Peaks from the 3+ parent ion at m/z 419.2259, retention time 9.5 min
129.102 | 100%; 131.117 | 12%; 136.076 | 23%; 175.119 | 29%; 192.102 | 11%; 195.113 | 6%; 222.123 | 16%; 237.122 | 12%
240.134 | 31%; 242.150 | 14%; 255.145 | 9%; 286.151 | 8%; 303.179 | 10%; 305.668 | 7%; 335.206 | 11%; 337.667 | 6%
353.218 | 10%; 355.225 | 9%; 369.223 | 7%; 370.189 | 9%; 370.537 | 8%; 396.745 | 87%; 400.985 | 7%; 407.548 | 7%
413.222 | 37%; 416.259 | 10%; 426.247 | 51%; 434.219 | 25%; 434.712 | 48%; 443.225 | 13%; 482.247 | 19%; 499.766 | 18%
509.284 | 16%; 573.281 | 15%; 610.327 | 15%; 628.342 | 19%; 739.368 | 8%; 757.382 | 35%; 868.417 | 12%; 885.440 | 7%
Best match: KELPQDLEGAR (confidence 75%)
Measured neutral mass: 1254.656 Da
Ions assigned:
mz,ion
175.119,y1
240.134,b2-H2O
286.151,y3-NH3
303.179,y3
353.218,b3-H2O
413.222,parent-H2O+++
434.219,y8-H2O++
434.712,y8-NH3++
443.225,y8++
499.766,y9++
868.417,y8-NH3
885.440,y8

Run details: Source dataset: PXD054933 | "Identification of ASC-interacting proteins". organism=Mus musculus. Immunoprecipitation-mass spectrometry with an anti-ASC antibody was used to find proteins that interact with ASC during NLRP3 inflammasome stimulation. Wild-type and Asc knockout mouse bone marrow-derived macrophages were stimulated with LPS and ATP. The knockout IP serves as the background control. The proteins underwent trypsin digestion. Instrument = Q Exactive HF; fragmentation = HCD.